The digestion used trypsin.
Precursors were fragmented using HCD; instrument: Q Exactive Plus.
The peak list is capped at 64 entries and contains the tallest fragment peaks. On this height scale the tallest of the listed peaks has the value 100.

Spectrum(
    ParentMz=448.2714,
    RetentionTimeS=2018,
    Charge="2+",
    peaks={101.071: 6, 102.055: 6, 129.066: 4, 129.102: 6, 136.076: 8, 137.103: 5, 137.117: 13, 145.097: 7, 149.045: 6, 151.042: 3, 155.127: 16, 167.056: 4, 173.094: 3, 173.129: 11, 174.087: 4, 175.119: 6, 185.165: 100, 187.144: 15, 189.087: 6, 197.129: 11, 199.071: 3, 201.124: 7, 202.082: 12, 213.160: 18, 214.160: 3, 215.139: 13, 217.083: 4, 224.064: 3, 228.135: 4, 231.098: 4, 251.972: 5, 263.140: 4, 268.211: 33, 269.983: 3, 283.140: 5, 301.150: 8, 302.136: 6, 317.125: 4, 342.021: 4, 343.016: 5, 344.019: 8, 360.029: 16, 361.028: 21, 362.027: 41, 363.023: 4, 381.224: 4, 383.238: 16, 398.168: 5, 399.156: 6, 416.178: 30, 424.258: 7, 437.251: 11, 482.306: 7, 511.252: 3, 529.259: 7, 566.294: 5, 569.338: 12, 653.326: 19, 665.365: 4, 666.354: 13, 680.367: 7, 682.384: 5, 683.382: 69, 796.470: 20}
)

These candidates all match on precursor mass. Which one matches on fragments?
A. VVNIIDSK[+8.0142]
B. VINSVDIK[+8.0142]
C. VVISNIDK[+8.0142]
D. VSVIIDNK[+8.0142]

Answer: B, VINSVDIK[+8.0142]. Matching b and y ions: 2 for A, 8 for B, 3 for C and 2 for D.

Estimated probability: 99%
Ions assigned:
* 137.117 = y1-18
* 155.127 = y1
* 174.087 = internal-NS-28
* 185.165 = a2
* 202.082 = internal-NS
* 213.160 = b2
* 228.135 = internal-IN
* 268.211 = y2
* 283.140 = internal-NSV-18
* 301.150 = internal-NSV
* 302.136 = internal-SVD
* 383.238 = y3
* 416.178 = internal-NSVD
* 482.306 = y4
* 569.338 = y5
* 665.365 = y6-18
* 666.354 = y6-17
* 683.382 = y6
* 796.470 = y7